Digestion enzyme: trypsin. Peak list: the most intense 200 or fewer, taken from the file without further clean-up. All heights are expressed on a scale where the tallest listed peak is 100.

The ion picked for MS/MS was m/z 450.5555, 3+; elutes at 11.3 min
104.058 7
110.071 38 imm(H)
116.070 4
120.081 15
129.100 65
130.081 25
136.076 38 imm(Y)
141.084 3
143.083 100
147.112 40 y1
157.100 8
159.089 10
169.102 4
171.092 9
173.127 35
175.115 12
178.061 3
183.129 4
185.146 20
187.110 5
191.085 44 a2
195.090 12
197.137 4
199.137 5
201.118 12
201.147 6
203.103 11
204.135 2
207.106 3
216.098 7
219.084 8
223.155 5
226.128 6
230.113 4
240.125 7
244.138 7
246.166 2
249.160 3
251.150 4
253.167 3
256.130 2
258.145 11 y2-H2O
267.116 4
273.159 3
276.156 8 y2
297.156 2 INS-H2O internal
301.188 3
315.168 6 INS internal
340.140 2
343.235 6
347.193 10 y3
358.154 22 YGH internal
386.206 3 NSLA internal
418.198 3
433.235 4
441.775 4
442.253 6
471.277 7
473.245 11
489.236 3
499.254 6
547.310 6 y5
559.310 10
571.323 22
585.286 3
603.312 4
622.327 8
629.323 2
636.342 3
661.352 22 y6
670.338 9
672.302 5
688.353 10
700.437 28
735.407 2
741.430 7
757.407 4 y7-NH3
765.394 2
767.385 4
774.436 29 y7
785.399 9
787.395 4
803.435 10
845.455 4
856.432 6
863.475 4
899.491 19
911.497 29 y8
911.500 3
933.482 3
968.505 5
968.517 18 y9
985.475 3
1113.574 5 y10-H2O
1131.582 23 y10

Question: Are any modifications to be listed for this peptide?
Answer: No, there is none to report.

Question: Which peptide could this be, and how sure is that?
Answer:
* SMYGHINSLAEK (very high)